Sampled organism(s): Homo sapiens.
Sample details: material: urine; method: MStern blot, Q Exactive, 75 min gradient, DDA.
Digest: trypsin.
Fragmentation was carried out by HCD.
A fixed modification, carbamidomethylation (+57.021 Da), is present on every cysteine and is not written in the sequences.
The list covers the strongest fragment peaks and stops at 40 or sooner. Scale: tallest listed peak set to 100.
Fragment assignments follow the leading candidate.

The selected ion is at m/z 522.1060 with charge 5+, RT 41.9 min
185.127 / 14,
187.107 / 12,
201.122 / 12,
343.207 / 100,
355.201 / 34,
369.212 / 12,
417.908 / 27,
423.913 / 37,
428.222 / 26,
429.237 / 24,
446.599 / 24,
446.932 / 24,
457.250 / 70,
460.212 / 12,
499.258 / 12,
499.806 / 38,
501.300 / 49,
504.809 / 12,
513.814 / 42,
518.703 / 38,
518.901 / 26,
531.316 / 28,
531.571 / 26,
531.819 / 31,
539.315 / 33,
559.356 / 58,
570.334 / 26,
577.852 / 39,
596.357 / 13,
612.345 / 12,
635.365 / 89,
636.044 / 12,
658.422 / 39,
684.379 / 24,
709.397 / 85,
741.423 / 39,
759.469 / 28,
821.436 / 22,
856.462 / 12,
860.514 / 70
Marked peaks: y3 at 343.207; y4 at 457.250; y5 at 570.334; y6 at 684.379; y7 at 821.436; y9^2+ at 539.315; y11^3+ at 446.599; b10^2+ at 577.852; b11^2+ at 635.365; b11^3+ at 423.913; precursor-17^5+ at 518.703; LS internal at 201.122; y11^3+ isotope at 446.932; precursor-17^5+ isotope at 518.901
Match: RTLSERGLLKDFLKKHNLNPAR
Chance of being right: 90%
Monoisotopic mass: 2605.4929 Da | Precursor error: +0.3 ppm | Matched intensity: 42% | Measured neutral mass: 2605.494 Da